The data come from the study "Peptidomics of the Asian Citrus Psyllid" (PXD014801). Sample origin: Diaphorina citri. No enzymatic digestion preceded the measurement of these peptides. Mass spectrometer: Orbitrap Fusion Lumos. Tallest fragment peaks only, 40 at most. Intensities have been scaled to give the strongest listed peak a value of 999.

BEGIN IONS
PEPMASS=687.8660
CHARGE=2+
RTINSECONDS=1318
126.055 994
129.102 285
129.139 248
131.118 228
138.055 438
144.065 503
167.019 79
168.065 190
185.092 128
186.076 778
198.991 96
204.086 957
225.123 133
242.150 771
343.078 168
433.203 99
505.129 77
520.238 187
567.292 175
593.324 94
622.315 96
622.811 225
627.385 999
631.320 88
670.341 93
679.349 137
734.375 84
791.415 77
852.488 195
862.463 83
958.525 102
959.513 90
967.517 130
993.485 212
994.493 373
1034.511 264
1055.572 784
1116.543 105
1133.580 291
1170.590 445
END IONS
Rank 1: IQVGDKTISKDNG
Match probability: 0.99
PTMs: none
Monoisotopic mass: 1373.7151 Da
Mass error: +1.7 ppm
Share of listed intensity explained: 25%
Bonds covered: 8 of 12
Protein match: acetyl-CoA C-acyltransferase (LOC103511957, A0A1S3D5P3)
Position in protein: 262-274
Organism: Diaphorina citri
Precursor neutral mass: 1373.717 Da
Order taken from the database: G4-D5, T7-I8, K10-D11, N12-G13
Annotation: b2-NH3 at 225.123; b2 at 242.150; y4 at 433.203; y5 at 520.238; y11++ at 567.292; b11++ at 593.324; y12-H2O++ at 622.315; y12-NH3++ at 622.811; y12++ at 631.320; prec-NH3++ at 679.349; y7 at 734.375; y8 at 862.463; y10 at 1034.511; y11-NH3 at 1116.543; y11 at 1133.580